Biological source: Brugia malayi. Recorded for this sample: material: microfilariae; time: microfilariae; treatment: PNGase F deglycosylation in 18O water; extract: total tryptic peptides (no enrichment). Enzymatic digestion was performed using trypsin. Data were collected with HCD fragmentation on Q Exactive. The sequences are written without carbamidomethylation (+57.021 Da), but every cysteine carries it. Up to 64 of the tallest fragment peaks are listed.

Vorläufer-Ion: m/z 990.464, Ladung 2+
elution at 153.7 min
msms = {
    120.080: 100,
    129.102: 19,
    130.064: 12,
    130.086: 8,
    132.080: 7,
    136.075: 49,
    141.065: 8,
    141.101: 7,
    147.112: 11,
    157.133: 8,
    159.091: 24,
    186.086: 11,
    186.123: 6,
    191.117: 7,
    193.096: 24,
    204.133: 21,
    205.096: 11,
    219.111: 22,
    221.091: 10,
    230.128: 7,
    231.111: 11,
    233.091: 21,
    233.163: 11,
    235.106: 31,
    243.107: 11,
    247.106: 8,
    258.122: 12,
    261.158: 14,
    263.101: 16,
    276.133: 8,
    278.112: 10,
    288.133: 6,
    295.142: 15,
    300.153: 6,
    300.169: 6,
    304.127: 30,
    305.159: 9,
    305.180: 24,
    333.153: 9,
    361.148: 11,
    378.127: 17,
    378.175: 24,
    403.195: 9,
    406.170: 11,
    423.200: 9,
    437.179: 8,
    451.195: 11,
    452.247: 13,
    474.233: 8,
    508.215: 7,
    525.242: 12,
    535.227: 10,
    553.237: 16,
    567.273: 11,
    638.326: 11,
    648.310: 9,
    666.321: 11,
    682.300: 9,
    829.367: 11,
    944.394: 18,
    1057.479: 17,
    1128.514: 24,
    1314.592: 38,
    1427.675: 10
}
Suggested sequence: GYGGAFIWALDFDDFTGK
Match confidence: 0.99
Chemical formula: C95H126N20O27 | Calculated mass: 1978.9101 Da | Share of listed intensity explained: 77% | Backbone bonds with an ion: 15 of 17 | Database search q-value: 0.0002 | Neutral mass: 1978.913 Da
Marked peaks:
Imm-F 120.080
y1-H2O 129.102
y1-NH3 130.086
Imm-Y 136.075
y1 147.112
Imm-W 159.091
internal-GGA 186.086
y2-H2O 186.123
internal-AF-CO 191.117
a2 193.096
y2 204.133
internal-AF 219.111
b2 221.091
internal-WA-CO 230.128
internal-FI-CO 233.163
internal-DF-CO 235.106
internal-WA 258.122
internal-FI 261.158
internal-DF 263.101
internal-GAF 276.133
b3 278.112
internal-ALD 300.153
internal-IW 300.169
y3 305.180
internal-GGAF 333.153
internal-DFD 378.127
a5 378.175
b5 406.170
y4 452.247
a6 525.242
b6-H2O 535.227
b6 553.237
y5 567.273
a7 638.326
b7-H2O 648.310
b7 666.321
y6 682.300
y7 829.367
y8 944.394
y9 1057.479
y10 1128.514
y11 1314.592
y12 1427.675